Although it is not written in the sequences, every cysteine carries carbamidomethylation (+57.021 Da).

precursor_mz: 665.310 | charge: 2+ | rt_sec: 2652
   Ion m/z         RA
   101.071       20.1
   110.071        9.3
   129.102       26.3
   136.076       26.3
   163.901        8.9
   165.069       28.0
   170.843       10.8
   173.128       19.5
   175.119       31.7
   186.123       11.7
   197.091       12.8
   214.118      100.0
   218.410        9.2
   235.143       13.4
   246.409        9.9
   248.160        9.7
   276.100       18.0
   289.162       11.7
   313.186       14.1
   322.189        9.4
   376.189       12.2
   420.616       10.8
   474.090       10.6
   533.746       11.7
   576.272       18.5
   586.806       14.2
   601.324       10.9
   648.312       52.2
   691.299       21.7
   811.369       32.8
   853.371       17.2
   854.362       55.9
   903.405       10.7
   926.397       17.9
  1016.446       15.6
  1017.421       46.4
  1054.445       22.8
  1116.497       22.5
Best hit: VNVYYN[+0.9840]EASGGR (99%)
Modifications: deamidation on N6 | Formula: C57H84N16O21 | Explained intensity: 48% | Cleavages seen: 8 of 11 | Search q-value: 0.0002 | Protein's organism: Marchantia polymorpha
Annotation: 214.118 b2, 854.362 y8, 1017.421 y9, 175.119 y1, 136.076 Imm-Y, 1116.497 y10, 691.299 y7, 576.272 y6, 313.186 b3, 197.091 b2-NH3, 376.189 y4, 289.162 y3, 186.123 a2

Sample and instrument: The analysed material came from Marchantia polymorpha. Experimental condition: run type: fraction series; material: thallus with rhizoids; pooled conditions: Tak-1, Tak-2, Mpfer-1, Mpmri-1; extract: strong cation exchange fractionation; fraction: SCX fraction 6. Protease used: trypsin. Run on Q Exactive Plus, fragmented with HCD.